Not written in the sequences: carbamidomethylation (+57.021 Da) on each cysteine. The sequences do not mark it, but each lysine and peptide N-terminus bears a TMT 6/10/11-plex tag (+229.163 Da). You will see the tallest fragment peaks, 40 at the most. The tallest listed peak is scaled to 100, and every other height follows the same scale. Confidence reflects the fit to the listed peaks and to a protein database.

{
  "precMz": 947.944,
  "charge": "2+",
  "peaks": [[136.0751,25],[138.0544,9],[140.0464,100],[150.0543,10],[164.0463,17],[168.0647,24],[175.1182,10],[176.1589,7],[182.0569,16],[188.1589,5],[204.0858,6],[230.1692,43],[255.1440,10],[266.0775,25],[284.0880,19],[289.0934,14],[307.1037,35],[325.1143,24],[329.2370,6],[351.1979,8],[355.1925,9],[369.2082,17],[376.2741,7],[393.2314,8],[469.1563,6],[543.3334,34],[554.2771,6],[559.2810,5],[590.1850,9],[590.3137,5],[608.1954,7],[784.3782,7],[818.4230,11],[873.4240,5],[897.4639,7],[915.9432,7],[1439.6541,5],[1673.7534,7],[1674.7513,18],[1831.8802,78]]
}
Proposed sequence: YNGGYIYM(+15.99)EASEPR (prob. 0.90)
Molecular formula: C81[13C]4H124N19[15N]O27S | Theoretical neutral mass: 1893.8770 Da | Matched intensity: 18% | Backbone bonds with an ion: 5 of 13 | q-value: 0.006 | From protein: MAM domain-containing protein (NEMVEDRAFT_v1g199073, A7RM00) | Position in protein: 434-447 | Observed mass: 1893.873 Da | Residues whose order the peaks leave open: N2-Y5, Y7-E9, A10-P13
Labelled peaks: 136.0751 = imm(Y), 175.1182 = y1, 230.1692 = cleaved tag, 255.1440 = y2-NH3, 393.2314 = b1, 559.2810 = y5, 784.3782 = b5, 897.4639 = b6, 915.9432 = precursor-CH4SO^2

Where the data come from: The sample was obtained from Nematostella vectensis. The protease here was trypsin. Mass spectrometer used: Q Exactive.